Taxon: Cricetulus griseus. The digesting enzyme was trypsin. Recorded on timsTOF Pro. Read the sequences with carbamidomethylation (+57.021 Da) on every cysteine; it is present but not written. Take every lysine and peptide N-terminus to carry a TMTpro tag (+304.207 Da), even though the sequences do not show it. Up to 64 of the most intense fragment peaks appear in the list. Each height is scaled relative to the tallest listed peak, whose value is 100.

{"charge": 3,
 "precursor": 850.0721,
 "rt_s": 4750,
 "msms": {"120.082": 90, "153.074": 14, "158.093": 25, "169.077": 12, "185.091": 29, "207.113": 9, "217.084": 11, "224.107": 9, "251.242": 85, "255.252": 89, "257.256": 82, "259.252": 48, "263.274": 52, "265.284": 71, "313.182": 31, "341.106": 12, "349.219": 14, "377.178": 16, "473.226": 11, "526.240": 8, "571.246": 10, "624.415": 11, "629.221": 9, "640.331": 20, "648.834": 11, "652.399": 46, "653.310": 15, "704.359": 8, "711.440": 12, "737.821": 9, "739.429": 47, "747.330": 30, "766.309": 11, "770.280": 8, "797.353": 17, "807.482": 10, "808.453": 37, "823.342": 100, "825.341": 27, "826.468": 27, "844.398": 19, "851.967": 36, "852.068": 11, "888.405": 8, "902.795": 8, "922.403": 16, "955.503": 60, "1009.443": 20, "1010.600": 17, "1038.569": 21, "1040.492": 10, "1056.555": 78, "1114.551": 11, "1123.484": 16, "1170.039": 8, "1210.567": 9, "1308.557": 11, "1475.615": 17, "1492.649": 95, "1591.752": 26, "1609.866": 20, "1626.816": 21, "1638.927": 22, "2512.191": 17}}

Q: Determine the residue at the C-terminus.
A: That is arginine (R).

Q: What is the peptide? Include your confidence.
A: TVFSSETPSGQNSVGCDTSQR
Confidence: 0.99

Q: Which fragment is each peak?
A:
823.342 → y7
1492.649 → y14
120.082 → immonium F
1056.555 → b7
955.503 → b6
739.429 → b4
652.399 → b3
808.453 → b5-H2O
185.091 → PS internal
826.468 → b5
158.093 → y1-NH3
1626.816 → b13
1009.443 → y9
844.398 → parent-NH3 3+
797.353 → y15 2+
1475.615 → y14-NH3
1123.484 → y10
922.403 → y8
711.440 → a4
217.084 → SE internal
624.415 → a3
766.309 → y6
1308.557 → y12
571.246 → PSGQNS internal
737.821 → y14-H2O 2+

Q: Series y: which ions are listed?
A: y6, y7, y8, y9, y10, y12, y14 and y15.

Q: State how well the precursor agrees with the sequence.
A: Calculated m/z: 850.0683; error: +4.4 ppm.

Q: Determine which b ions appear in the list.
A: b3, b4, b5, b6, b7 and b13.